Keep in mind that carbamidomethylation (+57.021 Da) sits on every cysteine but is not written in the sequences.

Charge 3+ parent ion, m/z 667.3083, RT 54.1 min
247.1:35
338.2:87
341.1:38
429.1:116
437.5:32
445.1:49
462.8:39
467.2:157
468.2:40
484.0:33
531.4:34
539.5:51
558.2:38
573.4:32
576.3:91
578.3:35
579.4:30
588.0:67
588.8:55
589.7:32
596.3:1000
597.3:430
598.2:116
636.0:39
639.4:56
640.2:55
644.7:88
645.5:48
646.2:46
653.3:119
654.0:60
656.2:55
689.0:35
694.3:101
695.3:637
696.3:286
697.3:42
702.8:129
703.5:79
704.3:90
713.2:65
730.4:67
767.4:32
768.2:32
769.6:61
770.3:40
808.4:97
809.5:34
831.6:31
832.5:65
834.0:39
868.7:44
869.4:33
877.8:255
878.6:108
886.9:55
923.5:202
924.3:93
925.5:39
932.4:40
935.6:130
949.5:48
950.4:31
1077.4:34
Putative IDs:
#1 MDSELKNMQDLVEEYR	near certain
Modifications: none
Precursor mass error: +0.2 ppm
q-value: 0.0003
Protein match: Keratin, type II cytoskeletal 1 (Krt1, P04104)
Species: Mus musculus
Measured neutral mass: 1998.903 Da
Order taken from the database: M1-D2, E4-L5, N7-M8, Y15-R16
Fragment assignments: 338.2 y2; 467.2 y3; 596.3 y4; 695.3 y5; 808.4 y6; 923.5 y7; 834.0 y13^2; 877.8 y14^2; 247.1 b2; 576.3 b5; 704.3 b6; 949.5 b8; 1077.4 b9; 653.3 b11^2; 702.8 b12^2; 767.4 b13^2; 578.3 y4-18; 558.2 b5-18; 932.4 b8-17; 694.3 b12-17^2 or b12-18^2; 468.2 y3 iso1; 597.3 y4 iso1; 696.3 y5 iso1; 809.5 y6 iso1; 924.3 y7 iso1; 950.4 b8 iso1

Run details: Species sampled: Mus musculus. Sample details: treatment: pulsed SILAC heavy lysine diet. Protein digestion was performed with trypsin. Ion dissociation was performed by CID. Fragment tolerance: 0.5 m/z.